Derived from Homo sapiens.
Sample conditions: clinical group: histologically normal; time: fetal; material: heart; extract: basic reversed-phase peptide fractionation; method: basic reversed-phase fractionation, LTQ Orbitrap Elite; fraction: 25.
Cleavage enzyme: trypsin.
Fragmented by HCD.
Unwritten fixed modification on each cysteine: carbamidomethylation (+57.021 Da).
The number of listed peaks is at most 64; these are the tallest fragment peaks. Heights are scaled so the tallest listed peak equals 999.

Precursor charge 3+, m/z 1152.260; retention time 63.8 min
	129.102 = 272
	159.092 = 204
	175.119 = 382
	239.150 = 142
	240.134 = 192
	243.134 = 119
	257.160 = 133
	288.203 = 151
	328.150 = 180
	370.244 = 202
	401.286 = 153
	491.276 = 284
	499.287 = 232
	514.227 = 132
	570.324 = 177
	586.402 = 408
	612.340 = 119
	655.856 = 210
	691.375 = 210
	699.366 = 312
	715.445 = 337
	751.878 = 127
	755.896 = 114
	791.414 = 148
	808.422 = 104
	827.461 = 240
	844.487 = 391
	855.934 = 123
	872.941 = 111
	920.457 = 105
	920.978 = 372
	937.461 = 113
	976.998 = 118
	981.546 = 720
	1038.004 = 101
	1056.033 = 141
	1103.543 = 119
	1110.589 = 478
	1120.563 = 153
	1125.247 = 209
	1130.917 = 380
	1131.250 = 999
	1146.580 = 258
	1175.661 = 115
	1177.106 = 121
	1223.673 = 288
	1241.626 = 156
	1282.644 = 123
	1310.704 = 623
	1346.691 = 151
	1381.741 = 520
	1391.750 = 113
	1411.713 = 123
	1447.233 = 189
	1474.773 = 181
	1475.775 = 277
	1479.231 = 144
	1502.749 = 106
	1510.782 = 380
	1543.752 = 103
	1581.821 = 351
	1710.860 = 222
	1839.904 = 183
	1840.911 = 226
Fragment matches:
y1	175.119
y2	288.203
y3	401.286
y5	586.402
y6	715.445
y7	844.487
y8	981.546
y8^2	491.276
y9	1110.589
y10	1223.673
y10^2	612.340
y11	1310.704
y11^2	655.856
y12	1381.741
y12^2	691.375
y13	1510.782
y13^2	755.896
y14	1581.821
y14^2	791.414
y15	1710.860
y15^2	855.934
y16	1839.904
y16^2	920.457
y17^2	976.998
y19^2	1056.033
b2	257.160
b3	370.244
b4	499.287
b5	570.324
b6	699.366
b7	827.461
b9	1103.543
b13	1502.749
b13^2	751.878
b14^2	808.422
b15^2	872.941
b16^2	937.461
b2-H2O	239.150
b2-NH3	240.134
p-CH4SO^3	1130.917
p-NH3^3	1146.580
LE internal	243.134
p-CH4SO^3+i	1131.250
y16+i	1840.911
Sequence: KQLEAEKM[Oxidation]ELQSALEEAEASLEHEEGKILR [99%]
Modifications: oxidation on M8
Molecular formula: C146H244N40O54S
Calculated monoisotopic mass: 3453.7297 Da
Protein match: Myosin-7 (MYH7, P12883)
Order not shown by the fragments: K1-Q2, M8-E9, L10-Q11, S12-A13, G26-K27